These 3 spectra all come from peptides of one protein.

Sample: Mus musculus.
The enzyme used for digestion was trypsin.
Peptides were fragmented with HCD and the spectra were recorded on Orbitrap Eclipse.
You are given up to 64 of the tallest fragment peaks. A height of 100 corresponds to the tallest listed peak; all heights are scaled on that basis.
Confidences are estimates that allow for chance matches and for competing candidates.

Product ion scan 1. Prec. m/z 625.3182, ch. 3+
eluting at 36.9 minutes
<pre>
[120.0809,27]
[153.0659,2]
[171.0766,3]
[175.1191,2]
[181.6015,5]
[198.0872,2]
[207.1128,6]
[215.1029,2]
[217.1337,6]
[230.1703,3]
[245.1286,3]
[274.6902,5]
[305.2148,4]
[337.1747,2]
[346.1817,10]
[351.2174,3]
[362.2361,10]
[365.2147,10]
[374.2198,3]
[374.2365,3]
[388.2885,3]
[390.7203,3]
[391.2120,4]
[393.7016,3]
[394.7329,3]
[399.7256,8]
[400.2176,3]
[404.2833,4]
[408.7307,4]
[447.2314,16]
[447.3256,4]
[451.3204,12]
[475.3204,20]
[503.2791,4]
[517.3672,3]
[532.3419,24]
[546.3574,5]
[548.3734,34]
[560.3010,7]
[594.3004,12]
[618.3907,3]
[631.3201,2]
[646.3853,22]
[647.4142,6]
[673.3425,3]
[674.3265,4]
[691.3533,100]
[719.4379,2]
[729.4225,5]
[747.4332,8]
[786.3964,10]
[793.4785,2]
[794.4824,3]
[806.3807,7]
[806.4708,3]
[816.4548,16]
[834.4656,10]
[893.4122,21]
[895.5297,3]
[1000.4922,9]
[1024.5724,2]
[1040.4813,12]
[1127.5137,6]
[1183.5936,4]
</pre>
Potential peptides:
  [TMTpro]-GLGNTSFSDPFTGGGR (prob. 0.99)
Annotated peaks: 175.1191 is y_1; 346.1817 is y_4; 447.2314 is y_5; 594.3004 is y_6; 691.3533 is y_7; 806.3807 is y_8; 893.4122 is y_9; 1040.4813 is y_10; 1127.5137 is y_11; 362.2361 is b_1; 475.3204 is b_2; 532.3419 is b_3; 646.3853 is b_4; 747.4332 is b_5; 834.4656 is b_6; 1183.5936 is b_9; 673.3425 is y_7-H2O; 674.3265 is y_7-NH3; 337.1747 is y_7-H2O++; 729.4225 is b_5-H2O; 816.4548 is b_6-H2O; 447.3256 is a_2; 618.3907 is a_4; 719.4379 is a_5; 806.4708 is a_6; 217.1337 is int PF-CO; 245.1286 is int PF; 120.0809 is immonium F; 305.2148 is cleaved tag

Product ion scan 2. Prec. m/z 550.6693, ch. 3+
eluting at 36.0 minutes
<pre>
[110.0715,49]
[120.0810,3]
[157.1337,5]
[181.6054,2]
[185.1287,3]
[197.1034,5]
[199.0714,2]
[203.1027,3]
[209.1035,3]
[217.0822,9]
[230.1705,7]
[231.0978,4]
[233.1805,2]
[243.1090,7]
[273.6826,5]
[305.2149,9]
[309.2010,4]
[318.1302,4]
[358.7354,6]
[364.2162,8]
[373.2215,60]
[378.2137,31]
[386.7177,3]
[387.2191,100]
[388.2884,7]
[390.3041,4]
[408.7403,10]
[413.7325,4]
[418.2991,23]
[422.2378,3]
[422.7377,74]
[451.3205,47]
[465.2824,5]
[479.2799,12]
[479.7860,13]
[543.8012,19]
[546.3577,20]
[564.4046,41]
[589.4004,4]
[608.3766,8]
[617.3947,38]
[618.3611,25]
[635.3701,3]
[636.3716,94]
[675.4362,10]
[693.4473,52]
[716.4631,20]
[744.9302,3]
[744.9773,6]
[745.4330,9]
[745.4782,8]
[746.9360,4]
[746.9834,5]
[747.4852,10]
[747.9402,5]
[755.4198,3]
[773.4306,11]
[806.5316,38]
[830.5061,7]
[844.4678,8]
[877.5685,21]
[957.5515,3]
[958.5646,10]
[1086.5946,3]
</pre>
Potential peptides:
  [TMTpro]-LMSHAIELK[TMTpro] (prob. 0.99)
Annotated peaks: 451.3205 is y_1; 564.4046 is y_2; 693.4473 is y_3; 806.5316 is y_4; 877.5685 is y_5; 418.2991 is b_1; 636.3716 is b_3; 773.4306 is b_4; 387.2191 is b_4++; 844.4678 is b_5; 422.7377 is b_5++; 957.5515 is b_6; 479.2799 is b_6++; 1086.5946 is b_7; 543.8012 is b_7++; 675.4362 is y_3-H2O; 618.3611 is b_3-H2O; 755.4198 is b_4-H2O; 378.2137 is b_4-H2O++; 413.7325 is b_5-H2O++; 390.3041 is a_1; 608.3766 is a_3; 745.4330 is a_4; 157.1337 is int AI-CO; 185.1287 is int AI; 209.1035 is int HA; 110.0715 is immonium H; 305.2149 is cleaved tag; 479.7860 is b_6++ 13C

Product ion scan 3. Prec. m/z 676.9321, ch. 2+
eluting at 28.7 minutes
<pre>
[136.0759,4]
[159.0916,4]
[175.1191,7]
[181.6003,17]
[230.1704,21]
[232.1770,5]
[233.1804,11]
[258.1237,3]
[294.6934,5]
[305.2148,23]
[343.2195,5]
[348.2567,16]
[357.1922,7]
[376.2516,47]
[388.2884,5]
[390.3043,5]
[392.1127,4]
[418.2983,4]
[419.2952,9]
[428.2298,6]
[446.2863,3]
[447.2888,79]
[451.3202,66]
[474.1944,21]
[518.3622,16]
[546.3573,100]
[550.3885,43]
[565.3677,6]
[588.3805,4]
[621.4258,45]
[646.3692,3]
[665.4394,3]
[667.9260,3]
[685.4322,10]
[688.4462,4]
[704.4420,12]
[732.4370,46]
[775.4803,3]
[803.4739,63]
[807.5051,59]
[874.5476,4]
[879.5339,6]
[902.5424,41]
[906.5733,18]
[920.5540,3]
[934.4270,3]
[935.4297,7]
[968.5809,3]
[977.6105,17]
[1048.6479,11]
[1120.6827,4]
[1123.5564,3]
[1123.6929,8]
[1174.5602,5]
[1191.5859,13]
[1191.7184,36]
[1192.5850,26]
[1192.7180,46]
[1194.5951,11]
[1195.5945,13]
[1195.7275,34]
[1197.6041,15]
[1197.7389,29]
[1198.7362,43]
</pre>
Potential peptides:
  [TMTpro]-AAVWAVK[TMTpro] (prob. 0.99)
Annotated peaks: 451.3202 is y_1; 550.3885 is y_2; 621.4258 is y_3; 807.5051 is y_4; 906.5733 is y_5; 977.6105 is y_6; 376.2516 is b_1; 447.2888 is b_2; 546.3573 is b_3; 732.4370 is b_4; 803.4739 is b_5; 902.5424 is b_6; 348.2567 is a_1; 419.2952 is a_2; 518.3622 is a_3; 704.4420 is a_4; 775.4803 is a_5; 874.5476 is a_6; 667.9260 is precursor-H2O++; 258.1237 is int WA; 357.1922 is int AVW; 428.2298 is int AVWA; 159.0916 is immonium W; 305.2148 is cleaved tag

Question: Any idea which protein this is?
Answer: Phospholipase A-2-activating protein (Plaa, P27612).

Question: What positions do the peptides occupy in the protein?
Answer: AAVWAVK (152-158), GLGNTSFSDPFTGGGR (461-476), LMSHAIELK (682-690).

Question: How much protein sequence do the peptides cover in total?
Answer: 4% of the sequence (32 out of 794 residues).